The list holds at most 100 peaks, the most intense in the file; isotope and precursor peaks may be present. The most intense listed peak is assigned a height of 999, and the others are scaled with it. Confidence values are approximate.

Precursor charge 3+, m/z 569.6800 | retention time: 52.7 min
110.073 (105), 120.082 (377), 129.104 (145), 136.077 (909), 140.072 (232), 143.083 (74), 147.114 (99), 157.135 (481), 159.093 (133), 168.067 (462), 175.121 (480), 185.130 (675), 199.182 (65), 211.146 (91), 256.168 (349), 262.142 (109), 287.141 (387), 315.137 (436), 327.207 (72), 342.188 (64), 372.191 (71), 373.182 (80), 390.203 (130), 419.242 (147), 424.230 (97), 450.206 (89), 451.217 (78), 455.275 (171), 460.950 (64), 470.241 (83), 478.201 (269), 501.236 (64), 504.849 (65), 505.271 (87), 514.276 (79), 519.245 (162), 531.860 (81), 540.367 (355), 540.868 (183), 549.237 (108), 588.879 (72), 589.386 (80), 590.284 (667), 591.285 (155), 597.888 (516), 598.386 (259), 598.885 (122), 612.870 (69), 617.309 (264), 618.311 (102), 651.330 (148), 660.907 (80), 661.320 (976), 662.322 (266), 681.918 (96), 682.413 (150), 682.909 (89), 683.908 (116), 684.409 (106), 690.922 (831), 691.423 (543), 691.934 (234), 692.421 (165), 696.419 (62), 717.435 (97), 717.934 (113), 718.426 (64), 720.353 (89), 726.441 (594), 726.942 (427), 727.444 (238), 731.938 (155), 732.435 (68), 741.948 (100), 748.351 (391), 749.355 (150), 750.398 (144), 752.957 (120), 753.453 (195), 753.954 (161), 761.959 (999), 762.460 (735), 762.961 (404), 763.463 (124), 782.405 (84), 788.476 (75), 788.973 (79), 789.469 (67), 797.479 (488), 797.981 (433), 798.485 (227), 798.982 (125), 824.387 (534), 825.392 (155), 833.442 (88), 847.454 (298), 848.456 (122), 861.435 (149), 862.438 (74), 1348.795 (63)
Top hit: LAAAWDALIVRPVRR (prob. 0.99)
Mods: none
Theoretical neutral mass: 1706.0104 Da
Source protein: ADP-dependent glucokinase (ADPGK, Q9BRR6)
Protein positions: 57-71
Organism: Homo sapiens
Stretches of unproven order: W5-D6, L8-R14
Peaks accounted for: 761.959 y_13^2+, 690.922 y_11^2+, 762.460 y_13^2+ isotope, 185.130 b_2, 726.441 y_12^2+, 691.423 y_11^2+ isotope, 797.479 y_14^2+, 157.135 a_2, 175.121 y_1, 797.981 y_14^2+ isotope, 726.942 y_12^2+ isotope, 762.961 y_13^2+ 2nd isotope, 540.367 y_9^2+, 256.168 b_3, 727.444 y_12^2+ 2nd isotope, 798.485 y_14^2+ 2nd isotope, 753.453 y_13-NH3^2+, 540.868 y_9^2+ isotope, 753.954 y_13-NH3^2+ isotope, 682.413 y_11-NH3^2+, 159.093 imm W, 798.982 y_14^2+ 3rd isotope, 763.463 y_13^2+ 3rd isotope, 752.957 y_13-H2O^2+, 717.934 y_12-NH3^2+, 717.435 y_12-H2O^2+, 681.918 y_11-H2O^2+, 682.909 y_11-NH3^2+ isotope, 589.386 y_10-H2O^2+ isotope, 788.973 y_14-H2O^2+ isotope, 788.476 y_14-H2O^2+, 588.879 y_10-H2O^2+, 327.207 b_4, 789.469 y_14-H2O^2+ 2nd isotope, 504.849 y_8^2+

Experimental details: Sample from Homo sapiens. Protease used: trypsin. Fragmented by HCD.